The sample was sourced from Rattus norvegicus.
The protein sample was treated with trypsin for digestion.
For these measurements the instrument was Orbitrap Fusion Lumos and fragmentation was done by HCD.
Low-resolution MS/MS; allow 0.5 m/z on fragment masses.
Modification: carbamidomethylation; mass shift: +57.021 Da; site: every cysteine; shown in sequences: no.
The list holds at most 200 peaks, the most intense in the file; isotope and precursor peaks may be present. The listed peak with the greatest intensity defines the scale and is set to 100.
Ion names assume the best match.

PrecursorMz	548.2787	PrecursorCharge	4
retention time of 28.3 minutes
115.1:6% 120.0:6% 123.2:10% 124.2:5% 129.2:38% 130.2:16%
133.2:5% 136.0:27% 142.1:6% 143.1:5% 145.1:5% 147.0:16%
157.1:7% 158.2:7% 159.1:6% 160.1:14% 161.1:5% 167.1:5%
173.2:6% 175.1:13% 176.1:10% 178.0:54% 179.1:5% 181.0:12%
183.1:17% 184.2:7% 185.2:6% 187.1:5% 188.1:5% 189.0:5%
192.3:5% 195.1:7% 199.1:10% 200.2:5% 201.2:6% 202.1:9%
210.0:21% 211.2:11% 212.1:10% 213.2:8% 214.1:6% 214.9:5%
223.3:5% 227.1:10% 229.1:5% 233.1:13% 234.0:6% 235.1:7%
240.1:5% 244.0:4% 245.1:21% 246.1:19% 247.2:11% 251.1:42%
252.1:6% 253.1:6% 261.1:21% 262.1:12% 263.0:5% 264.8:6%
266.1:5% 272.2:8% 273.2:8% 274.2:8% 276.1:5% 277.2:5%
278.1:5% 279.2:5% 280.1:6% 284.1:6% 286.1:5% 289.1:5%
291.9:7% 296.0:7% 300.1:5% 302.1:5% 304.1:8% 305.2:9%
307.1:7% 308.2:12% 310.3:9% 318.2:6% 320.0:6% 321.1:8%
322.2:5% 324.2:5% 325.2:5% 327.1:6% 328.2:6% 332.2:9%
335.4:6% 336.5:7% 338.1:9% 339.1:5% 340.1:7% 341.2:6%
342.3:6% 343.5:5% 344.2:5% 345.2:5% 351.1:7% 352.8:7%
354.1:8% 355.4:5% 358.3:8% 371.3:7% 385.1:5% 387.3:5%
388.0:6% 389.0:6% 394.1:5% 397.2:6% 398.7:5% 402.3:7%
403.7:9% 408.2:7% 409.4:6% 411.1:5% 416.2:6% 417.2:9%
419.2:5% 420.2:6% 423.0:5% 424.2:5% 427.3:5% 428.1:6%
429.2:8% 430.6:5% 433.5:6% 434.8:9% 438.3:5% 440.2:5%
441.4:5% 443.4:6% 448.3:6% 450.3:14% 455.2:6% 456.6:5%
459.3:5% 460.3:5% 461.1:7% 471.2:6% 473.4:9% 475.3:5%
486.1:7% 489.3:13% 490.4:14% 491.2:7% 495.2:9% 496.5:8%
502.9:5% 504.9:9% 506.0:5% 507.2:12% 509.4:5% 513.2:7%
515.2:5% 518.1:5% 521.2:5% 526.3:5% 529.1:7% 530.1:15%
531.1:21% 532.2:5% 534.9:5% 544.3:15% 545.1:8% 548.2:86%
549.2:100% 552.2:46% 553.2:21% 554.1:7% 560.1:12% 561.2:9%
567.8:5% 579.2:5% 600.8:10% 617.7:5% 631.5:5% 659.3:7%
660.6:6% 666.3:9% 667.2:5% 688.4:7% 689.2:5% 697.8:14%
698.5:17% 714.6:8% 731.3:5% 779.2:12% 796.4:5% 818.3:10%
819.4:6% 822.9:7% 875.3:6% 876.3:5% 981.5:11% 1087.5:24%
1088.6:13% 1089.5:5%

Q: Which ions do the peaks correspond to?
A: 175.1 (y1), 289.1 (y2), 388.0 (y3), 489.3 (y4), 245.1 (y4(2+)), 1087.5 (y9), 796.4 (b6), 552.2 (b4 or b9(2+)), 600.8 (y10(2+) or b10(2+)), 136.0 (Y immonium), 1088.6 (y9 M+1)

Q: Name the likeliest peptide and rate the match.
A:
#1 KYPYPM(ox)PPLPDEEKTVNR (near certain, 99%)

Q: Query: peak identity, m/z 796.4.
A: m/z 796.4 corresponds to b6, i.e. the first 6 residues (KYPYPM), charge 1+.